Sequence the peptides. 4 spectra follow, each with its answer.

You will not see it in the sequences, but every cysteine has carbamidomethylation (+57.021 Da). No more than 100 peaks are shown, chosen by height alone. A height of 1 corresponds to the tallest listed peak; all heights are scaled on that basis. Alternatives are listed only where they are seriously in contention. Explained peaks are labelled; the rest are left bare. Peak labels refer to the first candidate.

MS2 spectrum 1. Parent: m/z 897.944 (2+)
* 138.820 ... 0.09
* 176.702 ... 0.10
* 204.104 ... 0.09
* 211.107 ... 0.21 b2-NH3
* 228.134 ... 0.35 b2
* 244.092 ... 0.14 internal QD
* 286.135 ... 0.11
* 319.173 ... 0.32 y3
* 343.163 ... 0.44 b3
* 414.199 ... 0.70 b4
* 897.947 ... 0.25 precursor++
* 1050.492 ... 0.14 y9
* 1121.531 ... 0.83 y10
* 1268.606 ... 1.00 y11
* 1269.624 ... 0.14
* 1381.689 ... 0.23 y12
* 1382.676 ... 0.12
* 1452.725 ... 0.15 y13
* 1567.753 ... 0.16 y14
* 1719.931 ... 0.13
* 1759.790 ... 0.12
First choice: VQDAIFACQDSLKGSR - 90%
Intensity explained: 85%; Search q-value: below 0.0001

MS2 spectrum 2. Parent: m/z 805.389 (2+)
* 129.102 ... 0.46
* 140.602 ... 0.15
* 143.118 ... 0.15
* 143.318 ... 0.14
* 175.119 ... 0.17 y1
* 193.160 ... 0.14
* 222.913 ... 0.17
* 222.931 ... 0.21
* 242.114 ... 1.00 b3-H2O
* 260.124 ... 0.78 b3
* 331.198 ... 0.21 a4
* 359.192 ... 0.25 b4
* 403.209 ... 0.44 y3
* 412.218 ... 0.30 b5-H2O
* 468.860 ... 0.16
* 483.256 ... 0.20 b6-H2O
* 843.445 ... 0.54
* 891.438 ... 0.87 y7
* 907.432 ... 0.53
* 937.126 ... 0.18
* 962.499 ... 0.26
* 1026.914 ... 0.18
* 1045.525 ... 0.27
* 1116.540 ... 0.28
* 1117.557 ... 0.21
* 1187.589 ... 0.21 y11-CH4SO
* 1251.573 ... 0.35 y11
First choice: TSAVAAM(+15.99)APYEVPMR - 90%
Intensity explained: 54%; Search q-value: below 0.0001

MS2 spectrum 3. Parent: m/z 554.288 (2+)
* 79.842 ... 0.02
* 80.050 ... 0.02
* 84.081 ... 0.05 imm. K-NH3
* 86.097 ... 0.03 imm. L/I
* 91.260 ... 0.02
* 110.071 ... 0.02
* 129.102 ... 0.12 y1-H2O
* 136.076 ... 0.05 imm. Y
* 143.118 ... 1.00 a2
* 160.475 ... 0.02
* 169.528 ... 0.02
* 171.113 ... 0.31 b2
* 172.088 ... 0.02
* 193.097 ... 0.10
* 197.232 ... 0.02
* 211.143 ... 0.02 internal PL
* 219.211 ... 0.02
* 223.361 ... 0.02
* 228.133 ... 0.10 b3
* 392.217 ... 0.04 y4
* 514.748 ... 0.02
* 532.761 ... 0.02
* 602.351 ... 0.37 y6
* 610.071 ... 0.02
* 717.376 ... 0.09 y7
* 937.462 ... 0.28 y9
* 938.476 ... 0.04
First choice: AVGYDPLSASK - 99%
Intensity explained: 86%; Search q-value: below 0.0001

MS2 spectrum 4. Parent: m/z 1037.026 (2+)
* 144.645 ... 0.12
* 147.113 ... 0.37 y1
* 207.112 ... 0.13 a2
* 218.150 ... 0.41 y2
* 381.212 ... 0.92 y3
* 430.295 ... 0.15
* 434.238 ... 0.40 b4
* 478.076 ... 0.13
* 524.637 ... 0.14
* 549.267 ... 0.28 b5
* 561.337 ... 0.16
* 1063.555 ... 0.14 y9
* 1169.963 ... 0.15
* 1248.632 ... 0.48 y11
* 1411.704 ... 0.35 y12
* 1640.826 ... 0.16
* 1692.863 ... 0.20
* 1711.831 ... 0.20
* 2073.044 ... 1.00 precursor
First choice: AYKADLYGQHAIFDVYAK - 90%
Intensity explained: 76%; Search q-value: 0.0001

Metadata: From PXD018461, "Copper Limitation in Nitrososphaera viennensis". organism=Nitrososphaera viennensis EN76. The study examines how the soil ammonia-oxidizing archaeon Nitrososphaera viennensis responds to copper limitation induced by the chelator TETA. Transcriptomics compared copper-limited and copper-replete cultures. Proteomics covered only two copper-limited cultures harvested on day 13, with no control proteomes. The digest was prepared with trypsin. Instrument of acquisition: Q Exactive Plus. Fragment peaks have been charge-reduced to 1+ wherever their charge could be determined.